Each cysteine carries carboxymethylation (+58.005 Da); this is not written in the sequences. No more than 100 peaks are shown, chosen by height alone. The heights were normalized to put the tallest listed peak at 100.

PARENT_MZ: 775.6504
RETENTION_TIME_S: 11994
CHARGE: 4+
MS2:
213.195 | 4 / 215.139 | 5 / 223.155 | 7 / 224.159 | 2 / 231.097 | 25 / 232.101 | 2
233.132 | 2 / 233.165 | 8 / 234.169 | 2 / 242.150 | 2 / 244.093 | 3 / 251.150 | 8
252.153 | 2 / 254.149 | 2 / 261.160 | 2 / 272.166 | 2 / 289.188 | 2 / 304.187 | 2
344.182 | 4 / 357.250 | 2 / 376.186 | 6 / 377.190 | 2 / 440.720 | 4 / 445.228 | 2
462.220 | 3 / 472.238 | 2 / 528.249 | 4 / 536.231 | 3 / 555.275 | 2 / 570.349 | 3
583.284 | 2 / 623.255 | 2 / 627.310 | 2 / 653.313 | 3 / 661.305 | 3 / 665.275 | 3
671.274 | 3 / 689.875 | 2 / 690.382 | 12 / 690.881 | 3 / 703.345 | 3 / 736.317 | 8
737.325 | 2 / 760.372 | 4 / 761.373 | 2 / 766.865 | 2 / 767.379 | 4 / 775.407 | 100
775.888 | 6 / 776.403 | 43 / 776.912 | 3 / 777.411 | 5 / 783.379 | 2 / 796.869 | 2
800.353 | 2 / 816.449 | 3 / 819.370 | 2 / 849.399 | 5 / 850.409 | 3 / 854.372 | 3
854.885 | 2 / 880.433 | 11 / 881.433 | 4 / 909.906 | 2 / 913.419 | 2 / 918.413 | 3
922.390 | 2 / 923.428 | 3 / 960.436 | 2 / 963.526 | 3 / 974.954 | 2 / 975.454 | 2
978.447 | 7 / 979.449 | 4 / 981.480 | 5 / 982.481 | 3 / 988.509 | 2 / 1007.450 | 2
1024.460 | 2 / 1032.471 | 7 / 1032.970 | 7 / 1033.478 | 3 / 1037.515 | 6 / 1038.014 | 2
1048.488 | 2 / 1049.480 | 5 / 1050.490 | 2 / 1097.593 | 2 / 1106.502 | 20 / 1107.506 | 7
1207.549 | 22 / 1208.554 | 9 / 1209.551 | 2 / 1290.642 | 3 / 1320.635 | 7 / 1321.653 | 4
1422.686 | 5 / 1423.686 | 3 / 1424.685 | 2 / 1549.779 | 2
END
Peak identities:
254.149: b3-H2O
357.250: y3
440.720: y8^2
462.220: b8^2
583.284: b10^2
653.313: b12-H2O^2
661.305: b6
760.372: b7
761.373: b7 iso1
767.379: y14-NH3^2
783.379: y7
880.433: y8
881.433: y8 iso1
923.428: b8
981.480: y9
982.481: y9 iso1
1422.686: y13
1423.686: y13 iso1
1424.685: y13 iso2
Call: ALSDHHVYLEGTLLKPNMVTPGHACPIK (secure)
Chemical formula: C138H219N37O40S2 | Monoisotopic mass: 3098.5681 Da | Error: +1.4 ppm | Explained intensity: 12% | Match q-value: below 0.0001 | Precursor neutral mass: 3098.572 Da
Probably mixed in: TEITGAEIAEEMEK, charge 2, m/z 775.87; its peaks: b2 231.097, b3 344.182, b4 445.228, y5 665.275, y6 736.317, y7 849.399, y8 978.447, y9 1049.480, y10 1106.502, y11 1207.549, y12 1320.635

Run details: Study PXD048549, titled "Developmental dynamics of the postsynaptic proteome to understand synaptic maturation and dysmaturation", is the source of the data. Species listed for the study: Callithrix jacchus and Mus musculus. Postsynaptic density purified by differential and sucrose gradient centrifugation; reduction, carboxymethylation, desalting, trypsin digestion; nano-LC C18 250 min gradient on Q Exactive HF-X, positive mode, top-10 data-dependent acquisition, label-free quantification. Recorded for this sample: health: normal; time: adult; extract: postsynaptic density fraction. Protein cleavage by trypsin. Fragmentation: HCD; instrument: Q Exactive HF-X.